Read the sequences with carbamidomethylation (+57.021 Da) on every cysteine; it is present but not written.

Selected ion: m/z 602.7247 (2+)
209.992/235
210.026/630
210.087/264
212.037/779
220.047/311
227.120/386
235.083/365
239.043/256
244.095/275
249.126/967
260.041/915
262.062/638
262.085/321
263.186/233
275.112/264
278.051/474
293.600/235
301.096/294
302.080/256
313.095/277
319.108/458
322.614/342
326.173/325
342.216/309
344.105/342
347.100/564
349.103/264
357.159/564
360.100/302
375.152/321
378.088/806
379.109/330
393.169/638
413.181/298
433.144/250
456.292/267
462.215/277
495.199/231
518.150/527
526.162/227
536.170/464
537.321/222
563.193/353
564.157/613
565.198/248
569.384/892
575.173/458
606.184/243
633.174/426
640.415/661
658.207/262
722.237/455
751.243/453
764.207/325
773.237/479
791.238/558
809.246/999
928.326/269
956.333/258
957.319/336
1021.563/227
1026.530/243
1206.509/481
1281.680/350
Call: GTCGCGESFMV
Confidence: probable, 90%
Also possible: -
Theoretical neutral mass: 1203.4359 Da
Error: -0.8 ppm
Share of listed intensity explained: 19%
From protein: Iron-sulfur assembly protein 1 (ISA1, Q07821)
Residues: 240-250
Organism: Saccharomyces cerevisiae
Precursor neutral mass: 1203.435 Da
Order not shown by the fragments: G1-C3, G4-E7, M10-V11
Assigned peaks: b8 at 809.246; y2 at 249.126; b8-H2O at 791.238; b5-H2O at 518.150; b3 at 319.108; b6-H2O at 575.173; b7 at 722.237; b3-H2O at 301.096; b9 at 956.333

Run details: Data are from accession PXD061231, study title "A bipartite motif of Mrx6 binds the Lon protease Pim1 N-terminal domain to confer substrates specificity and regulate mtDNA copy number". Source species: Saccharomyces cerevisiae. Recorded for this sample: material: mitochondria. Peptides were generated by digestion with trypsin. Data were collected on impact II. Where isotope peaks gave a fragment's charge, it was converted to its singly charged m/z.